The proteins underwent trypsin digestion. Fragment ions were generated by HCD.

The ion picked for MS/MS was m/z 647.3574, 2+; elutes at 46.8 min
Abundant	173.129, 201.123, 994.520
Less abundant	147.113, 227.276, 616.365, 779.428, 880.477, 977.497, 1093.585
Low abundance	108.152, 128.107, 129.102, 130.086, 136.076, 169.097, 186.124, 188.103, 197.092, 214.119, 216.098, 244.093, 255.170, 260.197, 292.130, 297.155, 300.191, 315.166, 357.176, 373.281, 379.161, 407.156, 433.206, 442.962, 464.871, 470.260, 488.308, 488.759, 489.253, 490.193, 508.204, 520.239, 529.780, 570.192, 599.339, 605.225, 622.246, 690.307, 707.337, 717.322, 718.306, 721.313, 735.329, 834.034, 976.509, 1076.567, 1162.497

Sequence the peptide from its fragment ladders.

Since the precursor at m/z 647.3574 has charge 2+, its neutral mass is 1292.700 Da.

y-ion series, C-terminus onward, starting at 19.018 (water plus a proton):
y1 147.113: +128.095 = K
y2 260.197: +113.084 = L/I
y3 373.281: +113.084 = L/I
y4 488.308: +115.027 = D
y5 616.365: +128.057 = Q
y6 779.428: +163.063 = Y
y7 880.477: +101.049 = T
y8 994.520: +114.043 = N
y9 1093.585: +99.065 = V
Last y ion to whole peptide (MH+): 200.12 = a gap that may be L/I + S, or T + V (this step gives no order)

With a proton (1.007) as the starting point, the b ladder from the N-terminus reads:
b2 201.123: +200.116 = a gap that may be L/I + S, or T + V (this step gives no order)
b3 300.191: +99.068 = V

The steps fix [gap 200.116]VNTYQDLLK, where a mass stands for residues that they leave open. Each L may be isoleucine.

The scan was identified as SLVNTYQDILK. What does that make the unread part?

SL accounts for the 200.116 gap (calc. 200.116).
Its calculated mass is 1292.698 Da, and the precursor gives 1292.700.

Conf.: 99%
Assigned peaks: 173.129 -> a2, 201.123 -> b2, 994.520 -> y8, 880.477 -> y7, 1093.585 -> y9, 779.428 -> y6, 616.365 -> y5, 147.113 -> y1, 977.497 -> y8-NH3, 407.156 -> internal YQD, 260.197 -> y2, 488.308 -> y4, 508.204 -> internal TYQD, 214.119 -> internal VN, 216.098 -> internal NT, 976.509 -> y8-H2O, 129.102 -> y1-H2O, 488.759 -> y8-H2O++, 373.281 -> y3, 136.076 -> imm Y, 130.086 -> y1-NH3, 188.103 -> internal NT-CO, 300.191 -> b3, 599.339 -> y5-NH3, 297.155 -> internal VNT-H2O, 1076.567 -> y9-NH3, 315.166 -> internal VNT, 244.093 -> internal QD, 292.130 -> internal YQ, 357.176 -> internal QDI, 470.260 -> internal QDIL, 520.239 -> internal YQDI, 379.161 -> internal NTY, 489.253 -> y8-NH3++, 186.124 -> internal VN-CO